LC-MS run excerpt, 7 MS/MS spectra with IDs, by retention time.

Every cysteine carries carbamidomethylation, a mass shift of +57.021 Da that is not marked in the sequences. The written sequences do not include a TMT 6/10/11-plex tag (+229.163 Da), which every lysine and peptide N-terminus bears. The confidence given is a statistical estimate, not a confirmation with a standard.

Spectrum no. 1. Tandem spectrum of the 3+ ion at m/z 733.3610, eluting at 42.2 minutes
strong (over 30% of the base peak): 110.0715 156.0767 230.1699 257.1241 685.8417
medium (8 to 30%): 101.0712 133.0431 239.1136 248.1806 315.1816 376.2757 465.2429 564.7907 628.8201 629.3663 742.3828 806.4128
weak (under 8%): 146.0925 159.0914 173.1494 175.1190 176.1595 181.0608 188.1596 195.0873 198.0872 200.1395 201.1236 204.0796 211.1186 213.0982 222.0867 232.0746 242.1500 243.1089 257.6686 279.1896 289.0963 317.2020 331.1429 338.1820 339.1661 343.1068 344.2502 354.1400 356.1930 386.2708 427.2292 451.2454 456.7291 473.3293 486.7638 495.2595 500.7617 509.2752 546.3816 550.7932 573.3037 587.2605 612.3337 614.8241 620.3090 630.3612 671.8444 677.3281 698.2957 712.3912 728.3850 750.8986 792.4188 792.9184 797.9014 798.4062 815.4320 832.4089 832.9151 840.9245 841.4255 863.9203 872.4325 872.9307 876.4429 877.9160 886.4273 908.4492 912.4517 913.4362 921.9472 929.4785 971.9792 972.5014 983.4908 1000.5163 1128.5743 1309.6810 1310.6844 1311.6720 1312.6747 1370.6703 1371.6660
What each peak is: y(1) +H 156.0767 | y(2) +T 257.1241 | y(3) +V 356.1930 | y(4) +A 427.2292 | y(5) +C 587.2605 | b(1) +R 386.2708 | b(2)(2+) +Q 257.6686 | b(3)(2+) +D 315.1816 | b(4) +W 815.4320 | b(5) +N 929.4785 | b(5)(2+) 465.2429 | b(6) +A 1000.5163 | b(6)(2+) 500.7617 | b(7) +Q 1128.5743 | b(7)(2+) 564.7907 | b(8)(2+) +Q 628.8201 | b(9) +N 1370.6703 | b(9)(2+) 685.8417 | b(10)(2+) +L 742.3828 | b(11)(2+) +Q 806.4128 | b(12)(2+) +C 886.4273 | b(13)(2+) +A 921.9472 | y(2)-18 239.1136 | y(3)-18 338.1820 | y(6)-17 698.2957 | b(3)-17 612.3337 | b(4)-17 798.4062 | b(5)-17 912.4517 | b(5)-17(2+) 456.7291 | b(6)-17 983.4908 | b(8)-17(2+) 620.3090 | b(9)-17(2+) 677.3281 | b(11)-17(2+) 797.9014 | b(12)-17(2+) 877.9160 | b(13)-17(2+) 913.4362 | internal-VT 201.1236 | internal-CA-28 204.0796 | internal-CA 232.0746 | internal-LQ 242.1500 | internal-QN 243.1089 | internal-QC 289.0963 | internal-CAV 331.1429 | Q immonium 101.0712 | H immonium 110.0715 | C(cam) immonium 133.0431 | W immonium 159.0914 | cleaved tag 230.1699 | b(9) iso1 1371.6660
Rank 1: RQDWNAQQNLQCAVTH (0.99)

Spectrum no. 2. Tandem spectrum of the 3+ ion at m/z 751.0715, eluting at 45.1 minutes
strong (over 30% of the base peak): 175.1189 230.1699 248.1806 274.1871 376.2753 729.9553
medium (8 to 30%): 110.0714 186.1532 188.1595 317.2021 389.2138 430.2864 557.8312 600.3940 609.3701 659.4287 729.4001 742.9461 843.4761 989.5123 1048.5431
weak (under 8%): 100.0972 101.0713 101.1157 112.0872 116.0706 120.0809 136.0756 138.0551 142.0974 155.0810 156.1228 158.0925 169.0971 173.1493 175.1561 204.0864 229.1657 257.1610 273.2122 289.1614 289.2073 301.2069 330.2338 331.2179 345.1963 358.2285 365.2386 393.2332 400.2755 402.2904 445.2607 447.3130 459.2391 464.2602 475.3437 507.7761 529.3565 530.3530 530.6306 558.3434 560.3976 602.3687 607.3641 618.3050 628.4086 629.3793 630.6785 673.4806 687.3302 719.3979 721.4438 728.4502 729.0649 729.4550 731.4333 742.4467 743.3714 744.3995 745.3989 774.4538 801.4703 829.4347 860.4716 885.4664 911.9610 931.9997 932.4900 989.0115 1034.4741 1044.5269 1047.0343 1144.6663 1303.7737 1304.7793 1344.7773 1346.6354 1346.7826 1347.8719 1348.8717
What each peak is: y(1) +R 175.1189 | y(2) +V 274.1871 | y(3) +D 389.2138 | y(10) 1034.4741 | b(1) +S 317.2021 | b(2) +L 430.2864 | b(3) +V 529.3565 | b(4) +A 600.3940 | b(5) +M 731.4333 | b(6) +E 860.4716 | b(7)(2+) +K 609.3701 | b(14)(2+) 931.9997 | b(15)(2+) +D 989.5123 | y(1)-17 158.0925 | y(2)-17 257.1610 | a(1) 289.2073 | a(2) 402.2904 | p-17(3+) 745.3989 | R-17 immonium 112.0872 | cleaved tag 230.1699
Rank 1: SLVAMEKPASTSSDDVR (0.99)

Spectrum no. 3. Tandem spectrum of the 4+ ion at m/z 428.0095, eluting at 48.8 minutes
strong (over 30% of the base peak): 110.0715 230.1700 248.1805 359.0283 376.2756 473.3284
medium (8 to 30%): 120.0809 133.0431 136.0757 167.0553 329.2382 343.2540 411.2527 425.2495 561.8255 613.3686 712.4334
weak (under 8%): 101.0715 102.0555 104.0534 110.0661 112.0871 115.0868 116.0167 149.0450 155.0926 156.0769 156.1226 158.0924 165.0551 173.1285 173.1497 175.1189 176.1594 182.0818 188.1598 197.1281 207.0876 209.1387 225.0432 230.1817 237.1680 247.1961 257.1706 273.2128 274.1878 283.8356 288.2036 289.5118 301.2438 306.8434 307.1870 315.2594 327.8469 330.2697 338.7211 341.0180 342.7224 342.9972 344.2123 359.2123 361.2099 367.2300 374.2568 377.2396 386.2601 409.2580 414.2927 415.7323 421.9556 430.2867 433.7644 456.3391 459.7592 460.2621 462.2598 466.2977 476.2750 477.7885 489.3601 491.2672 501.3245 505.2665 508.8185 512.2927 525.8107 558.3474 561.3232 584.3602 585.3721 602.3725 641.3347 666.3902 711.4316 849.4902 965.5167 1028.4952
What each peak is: y(1) +K 376.2756 | y(2) +P 473.3284 | y(2)(2+) 237.1680 | b(1) +V 329.2382 | b(2) +H 466.2977 | b(3) +F 613.3686 | b(3)(2+) 307.1870 | b(4) +V 712.4334 | b(5) +H 849.4902 | b(5)(2+) 425.2495 | b(5)(3+) 283.8356 | b(6)(2+) +C 505.2665 | a(1) 301.2438 | a(3) 585.3721 | H immonium 110.0715 | F immonium 120.0809 | C(cam) immonium 133.0431 | cleaved tag 230.1700
Rank 1: VHFVHCLLPK with an M+1 precursor (0.99)

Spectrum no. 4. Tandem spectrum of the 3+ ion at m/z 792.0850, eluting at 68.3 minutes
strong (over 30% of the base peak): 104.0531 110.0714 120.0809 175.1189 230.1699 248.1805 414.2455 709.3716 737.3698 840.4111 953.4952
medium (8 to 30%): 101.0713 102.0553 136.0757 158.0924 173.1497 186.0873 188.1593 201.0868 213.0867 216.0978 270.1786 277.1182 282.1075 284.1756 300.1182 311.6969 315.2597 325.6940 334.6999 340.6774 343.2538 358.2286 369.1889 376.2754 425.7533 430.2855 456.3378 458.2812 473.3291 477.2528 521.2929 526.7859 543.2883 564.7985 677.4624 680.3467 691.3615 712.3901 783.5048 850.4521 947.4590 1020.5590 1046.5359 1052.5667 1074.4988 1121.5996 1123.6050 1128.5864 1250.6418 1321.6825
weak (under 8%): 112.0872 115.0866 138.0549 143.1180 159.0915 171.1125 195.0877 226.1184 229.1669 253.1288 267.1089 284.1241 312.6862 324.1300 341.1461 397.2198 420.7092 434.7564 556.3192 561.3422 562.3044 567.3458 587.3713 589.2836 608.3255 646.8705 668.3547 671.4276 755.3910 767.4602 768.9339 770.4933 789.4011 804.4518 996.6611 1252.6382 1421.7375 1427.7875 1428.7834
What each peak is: y(1) +R 175.1189 | y(4) +PAA 414.2455 | y(5) +E 543.2883 | y(6) +H 680.3467 | y(6)(2+) 340.6774 | y(7) +G 737.3698 | y(7)(2+) 369.1889 | y(8) +L 850.4521 | y(10) +GL 1020.5590 | y(11) +T 1121.5996 | y(12) +E 1250.6418 | y(13) +A 1321.6825 | b(1) +Q 358.2286 | b(2) +Y 521.2929 | b(3) +S 608.3255 | b(4) +T 709.3716 | b(5) +M 840.4111 | b(6) +I 953.4952 | b(7) +V 1052.5667 | b(8) +A 1123.6050 | b(9) +E 1252.6382 | y(1)-17 158.0924 | y(4)-17 397.2198 | b(4)-18 691.3615 | internal-VA-28 143.1180 | internal-VA 171.1125 | internal-GH 195.0877 | internal-AE 201.0868 | internal-HE 267.1089 | internal-GHE 324.1300 | Q immonium 101.0713 | E immonium 102.0553 | M immonium 104.0531 | H immonium 110.0714 | R-17 immonium 112.0872 | Y immonium 136.0757 | cleaved tag 230.1699
Rank 1: QYSTMIVAETGLLGHEPAAR with an M+1 precursor (0.99)

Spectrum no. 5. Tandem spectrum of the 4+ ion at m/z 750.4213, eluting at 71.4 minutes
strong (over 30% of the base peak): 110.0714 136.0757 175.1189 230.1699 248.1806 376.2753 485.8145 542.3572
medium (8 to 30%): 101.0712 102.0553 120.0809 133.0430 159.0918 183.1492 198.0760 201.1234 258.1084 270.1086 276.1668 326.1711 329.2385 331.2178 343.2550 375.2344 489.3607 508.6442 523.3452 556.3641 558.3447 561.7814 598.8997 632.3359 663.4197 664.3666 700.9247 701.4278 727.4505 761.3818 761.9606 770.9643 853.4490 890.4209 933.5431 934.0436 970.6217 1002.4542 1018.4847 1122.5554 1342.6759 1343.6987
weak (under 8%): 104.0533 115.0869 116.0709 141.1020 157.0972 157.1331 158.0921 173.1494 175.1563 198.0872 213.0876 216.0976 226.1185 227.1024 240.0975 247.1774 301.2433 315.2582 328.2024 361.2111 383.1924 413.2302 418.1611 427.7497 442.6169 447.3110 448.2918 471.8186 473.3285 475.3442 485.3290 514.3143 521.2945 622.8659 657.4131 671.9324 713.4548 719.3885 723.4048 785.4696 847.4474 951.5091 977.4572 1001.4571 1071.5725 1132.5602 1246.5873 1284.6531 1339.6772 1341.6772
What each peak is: y(1) +R 175.1189 | y(2) +T 276.1668 | y(3) +V 375.2344 | y(5) +QE 632.3359 | y(6) +E 761.3818 | y(7) +E 890.4209 | y(8) +Q 1018.4847 | y(10) +DL 1246.5873 | b(4) 970.6217 | b(4)(2+) 485.8145 | b(5)(2+) +L 542.3572 | b(6)(2+) +L 598.8997 | b(7)(2+) +E 663.4197 | b(7)(3+) 442.6169 | b(8)(2+) +Q 727.4505 | b(9)(2+) +S 770.9643 | b(9)(3+) 514.3143 | b(12)(2+) +PLD 933.5431 | y(1)-17 158.0921 | y(8)-17 1001.4571 | b(9)-18(2+) 761.9606 | internal-PLD 326.1711 | Q immonium 101.0712 | E immonium 102.0553 | H immonium 110.0714 | F immonium 120.0809 | cleaved tag 230.1699 | b(12)(2+) iso1 934.0436 | y(8)-17 iso1 1002.4542
Rank 1: KFVHLLEQSPLDLQEEQEVTR with an M+2 precursor (0.99)

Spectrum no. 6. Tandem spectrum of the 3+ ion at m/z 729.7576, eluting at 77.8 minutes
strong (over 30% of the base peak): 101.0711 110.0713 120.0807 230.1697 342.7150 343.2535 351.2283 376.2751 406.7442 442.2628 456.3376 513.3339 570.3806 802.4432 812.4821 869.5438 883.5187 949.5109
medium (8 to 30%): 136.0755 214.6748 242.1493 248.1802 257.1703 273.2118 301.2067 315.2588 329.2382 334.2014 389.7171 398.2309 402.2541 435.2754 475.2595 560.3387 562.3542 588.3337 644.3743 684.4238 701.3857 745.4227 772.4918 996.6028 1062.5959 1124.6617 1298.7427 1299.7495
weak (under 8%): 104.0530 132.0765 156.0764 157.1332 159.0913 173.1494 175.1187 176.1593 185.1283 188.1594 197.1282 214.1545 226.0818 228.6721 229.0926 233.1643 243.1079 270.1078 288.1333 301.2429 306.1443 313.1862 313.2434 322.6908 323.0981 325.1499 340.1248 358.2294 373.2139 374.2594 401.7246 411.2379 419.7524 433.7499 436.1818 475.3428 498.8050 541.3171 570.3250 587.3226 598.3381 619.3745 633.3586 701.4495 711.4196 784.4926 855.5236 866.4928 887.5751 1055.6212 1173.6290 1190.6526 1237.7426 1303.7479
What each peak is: y(1) +K 376.2751 | y(2) +H 513.3339 | y(2)(2+) 257.1703 | y(3) +M 644.3743 | y(3)(2+) 322.6908 | y(4) +T 745.4227 | y(4)(2+) 373.2139 | y(5) +G 802.4432 | y(5)(2+) 401.7246 | y(6) +F 949.5109 | y(6)(2+) 475.2595 | y(7) +L 1062.5959 | y(8) +Q 1190.6526 | y(9) +L 1303.7479 | b(1) +L 343.2535 | b(2) +I 456.3376 | b(3) +N 570.3806 | b(4) +N 684.4238 | b(5) +Q 812.4821 | b(6) +A 883.5187 | b(7) +L 996.6028 | b(8) +Q 1124.6617 | b(9) +L 1237.7426 | y(8)-17 1173.6290 | y(8)-17(2+) 587.3226 | b(6)-17 866.4928 | a(1) 315.2588 | a(6) 855.5236 | internal-AL-28 157.1332 | internal-AL 185.1283 | internal-LQ-28 214.1545 | internal-NN 229.0926 | internal-LQ 242.1493 | internal-NQ 243.1079 | internal-FGT-18 288.1333 | internal-FGT 306.1443 | internal-QAL 313.1862 | Q immonium 101.0711 | M immonium 104.0530 | H immonium 110.0713 | F immonium 120.0807 | cleaved tag 230.1697
Rank 1: LINNQALQLFGTMHK with an M+1 precursor (0.99)

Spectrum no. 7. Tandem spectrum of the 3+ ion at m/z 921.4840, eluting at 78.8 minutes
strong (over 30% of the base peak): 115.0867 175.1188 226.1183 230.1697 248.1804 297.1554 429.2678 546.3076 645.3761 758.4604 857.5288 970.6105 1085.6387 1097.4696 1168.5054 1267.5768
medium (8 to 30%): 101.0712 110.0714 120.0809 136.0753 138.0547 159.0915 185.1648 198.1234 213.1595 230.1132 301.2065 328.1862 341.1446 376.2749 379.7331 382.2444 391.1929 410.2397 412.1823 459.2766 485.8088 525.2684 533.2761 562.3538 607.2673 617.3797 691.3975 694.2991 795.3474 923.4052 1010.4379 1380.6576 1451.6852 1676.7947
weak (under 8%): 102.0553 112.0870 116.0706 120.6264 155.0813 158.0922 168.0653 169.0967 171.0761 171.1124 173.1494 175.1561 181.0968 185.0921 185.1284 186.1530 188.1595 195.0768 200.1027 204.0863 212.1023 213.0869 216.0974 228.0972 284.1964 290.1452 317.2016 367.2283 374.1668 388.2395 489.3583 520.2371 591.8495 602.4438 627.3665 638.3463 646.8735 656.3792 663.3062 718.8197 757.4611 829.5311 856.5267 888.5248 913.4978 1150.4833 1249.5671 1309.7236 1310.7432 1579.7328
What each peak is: y(1) +R 175.1188 | y(2) +D 290.1452 | y(3) +T 391.1929 | y(4) +E 520.2371 | y(5) +S 607.2673 | y(6) +S 694.2991 | y(7) +T 795.3474 | y(8) +Q 923.4052 | y(9) +S 1010.4379 | y(10) +S 1097.4696 | y(11) +A 1168.5054 | y(12) +V 1267.5768 | y(13) +L 1380.6576 | y(14) +A 1451.6852 | y(16) +PQ 1676.7947 | b(1) +A 301.2065 | b(2) +S 388.2395 | b(3) +A 459.2766 | b(4) +S 546.3076 | b(5) +V 645.3761 | b(6) +L 758.4604 | b(7) +V 857.5288 | b(8) +I 970.6105 | b(9) +D 1085.6387 | b(11) +PQ 1310.7432 | y(1)-17 158.0922 | y(3)-17 374.1668 | y(12)-18 1249.5671 | b(5)-18 627.3665 | a(5) 617.3797 | a(7) 829.5311 | internal-VA 171.1124 | internal-DP-28 185.0921 | internal-AL 185.1284 | internal-VL-28 185.1648 | internal-PQ-28 198.1234 | internal-QA 200.1027 | internal-QT-18 212.1023 | internal-DP 213.0869 | internal-VL 213.1595 | internal-SQ 216.0974 | internal-PQ 226.1183 | internal-QT 230.1132 | internal-ALV 284.1964 | internal-PQA 297.1554 | internal-VID 328.1862 | internal-DPQ 341.1446 | internal-PQAL 410.2397 | internal-DPQA 412.1823 | Q immonium 101.0712 | E immonium 102.0553 | R-17 immonium 112.0870 | cleaved tag 230.1697
Rank 1: ASASVLVIDPQALVASSQTSSETDR with an M+1 precursor (0.99)

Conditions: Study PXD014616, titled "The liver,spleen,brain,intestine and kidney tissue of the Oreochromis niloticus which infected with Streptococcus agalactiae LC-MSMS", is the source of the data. The sample was prepared from Oreochromis niloticus niloticus. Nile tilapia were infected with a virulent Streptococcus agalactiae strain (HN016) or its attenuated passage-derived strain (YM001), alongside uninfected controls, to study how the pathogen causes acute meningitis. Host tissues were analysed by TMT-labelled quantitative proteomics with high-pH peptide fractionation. Experimental condition: fraction: 10. The digest was prepared with trypsin. Which instrument and fragmentation? Q Exactive and HCD.